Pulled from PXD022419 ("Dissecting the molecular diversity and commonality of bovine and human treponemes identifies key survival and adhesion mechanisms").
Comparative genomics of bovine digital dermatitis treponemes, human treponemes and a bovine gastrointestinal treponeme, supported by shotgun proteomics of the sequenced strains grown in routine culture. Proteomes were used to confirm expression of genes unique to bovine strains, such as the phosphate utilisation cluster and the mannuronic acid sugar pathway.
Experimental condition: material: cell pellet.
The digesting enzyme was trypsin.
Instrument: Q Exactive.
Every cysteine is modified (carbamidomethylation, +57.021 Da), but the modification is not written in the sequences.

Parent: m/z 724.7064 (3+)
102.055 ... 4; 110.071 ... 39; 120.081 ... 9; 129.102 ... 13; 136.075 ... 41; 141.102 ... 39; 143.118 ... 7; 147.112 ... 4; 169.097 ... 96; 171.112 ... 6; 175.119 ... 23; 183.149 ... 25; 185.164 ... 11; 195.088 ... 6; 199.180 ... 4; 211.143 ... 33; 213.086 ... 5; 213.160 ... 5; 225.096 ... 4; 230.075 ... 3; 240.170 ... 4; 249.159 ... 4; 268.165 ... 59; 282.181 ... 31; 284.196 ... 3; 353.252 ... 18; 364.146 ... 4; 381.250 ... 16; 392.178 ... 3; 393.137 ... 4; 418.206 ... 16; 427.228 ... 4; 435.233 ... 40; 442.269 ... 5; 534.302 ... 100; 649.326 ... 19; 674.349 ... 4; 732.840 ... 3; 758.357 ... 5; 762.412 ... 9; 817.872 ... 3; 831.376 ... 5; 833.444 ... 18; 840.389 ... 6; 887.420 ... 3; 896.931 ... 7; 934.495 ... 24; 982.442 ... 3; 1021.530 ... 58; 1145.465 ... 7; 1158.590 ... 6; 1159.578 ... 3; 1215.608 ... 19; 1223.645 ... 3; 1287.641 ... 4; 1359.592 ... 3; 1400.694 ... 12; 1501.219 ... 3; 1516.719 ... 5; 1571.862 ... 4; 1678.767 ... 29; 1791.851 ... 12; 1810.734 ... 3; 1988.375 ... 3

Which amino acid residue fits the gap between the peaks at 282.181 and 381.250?
Gap of 99.069 observed, consistent with residue mass 99.068 for valine (V).

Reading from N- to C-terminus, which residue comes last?
Arginine, i.e. R.

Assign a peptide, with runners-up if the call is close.
LPAVIYDNAGHSTAIDVPYR
Confidence: near certain, 99%

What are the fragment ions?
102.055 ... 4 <?>; 110.071 ... 39 <immonium H>; 120.081 ... 9 <?>; 129.102 ... 13 <?>; 136.075 ... 41 <immonium Y>; 141.102 ... 39 <PA-CO internal>; 143.118 ... 7 <AV-CO internal>; 147.112 ... 4 <?>; 169.097 ... 96 <PA internal>; 171.112 ... 6 <AV internal>; 175.119 ... 23 <y1>; 183.149 ... 25 <a2>; 185.164 ... 11 <VI-CO internal>; 195.088 ... 6 <GH internal>; 199.180 ... 4 <?>; 211.143 ... 33 <b2>; 213.086 ... 5 <?>; 213.160 ... 5 <VI internal>; 225.096 ... 4 <HS internal>; 230.075 ... 3 <DN internal>; 240.170 ... 4 <?>; 249.159 ... 4 <?>; 268.165 ... 59 <PAV internal>; 282.181 ... 31 <b3>; 284.196 ... 3 <AVI internal>; 353.252 ... 18 <a4>; 364.146 ... 4 <?>; 381.250 ... 16 <b4>; 392.178 ... 3 <IYD internal>; 393.137 ... 4 <YDN internal>; 418.206 ... 16 <y3-NH3>; 427.228 ... 4 <?>; 435.233 ... 40 <y3>; 442.269 ... 5 <?>; 534.302 ... 100 <y4>; 649.326 ... 19 <y5>; 674.349 ... 4 <?>; 732.840 ... 3 <?>; 758.357 ... 5 <y14^2>; 762.412 ... 9 <y6>; 817.872 ... 3 <?>; 831.376 ... 5 <y15-NH3^2>; 833.444 ... 18 <y7>; 840.389 ... 6 <?>; 887.420 ... 3 <y16-H2O^2>; 896.931 ... 7 <?>; 934.495 ... 24 <y8>; 982.442 ... 3 <?>; 1021.530 ... 58 <y9>; 1145.465 ... 7 <?>; 1158.590 ... 6 <y10>; 1159.578 ... 3 <?>; 1215.608 ... 19 <y11>; 1223.645 ... 3 <?>; 1287.641 ... 4 <?>; 1359.592 ... 3 <?>; 1400.694 ... 12 <y13>; 1501.219 ... 3 <?>; 1516.719 ... 5 <?>; 1571.862 ... 4 <?>; 1678.767 ... 29 <y15>; 1791.851 ... 12 <y16>; 1810.734 ... 3 <?>; 1988.375 ... 3 <?>

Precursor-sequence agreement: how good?
The expected m/z is 724.7076, making the error -1.7 ppm.

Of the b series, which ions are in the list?
b2, b3 and b4.